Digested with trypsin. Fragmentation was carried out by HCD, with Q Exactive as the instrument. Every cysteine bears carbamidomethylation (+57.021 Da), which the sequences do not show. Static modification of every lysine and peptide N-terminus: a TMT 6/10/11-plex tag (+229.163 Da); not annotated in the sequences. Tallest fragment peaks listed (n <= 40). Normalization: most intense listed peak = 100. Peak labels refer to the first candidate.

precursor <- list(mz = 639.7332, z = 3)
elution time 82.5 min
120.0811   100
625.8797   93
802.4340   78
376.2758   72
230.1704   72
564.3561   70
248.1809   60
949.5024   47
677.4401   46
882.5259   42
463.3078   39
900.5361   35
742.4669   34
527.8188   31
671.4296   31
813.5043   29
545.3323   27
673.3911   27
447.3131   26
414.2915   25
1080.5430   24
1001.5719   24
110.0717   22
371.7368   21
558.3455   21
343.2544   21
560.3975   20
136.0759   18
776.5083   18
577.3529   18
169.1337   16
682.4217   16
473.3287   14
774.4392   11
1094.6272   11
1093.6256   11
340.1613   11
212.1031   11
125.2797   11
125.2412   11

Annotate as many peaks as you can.
y(1): 376.28
y(2): 463.31
y(3): 564.36
y(4): 677.44
y(5): 776.51
b(1): 343.25
b(3): 558.35
b(4): 671.43
b(5): 742.47
b(6): 813.50
b(7): 900.54
b(7)-H2O: 882.53
cleaved tag: 230.17

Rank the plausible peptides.
IQSIAASLQVITSK
Match confidence: 99%

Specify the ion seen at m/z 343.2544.
m/z 343.2544, ion b(1), the first residue (I), charge 1+.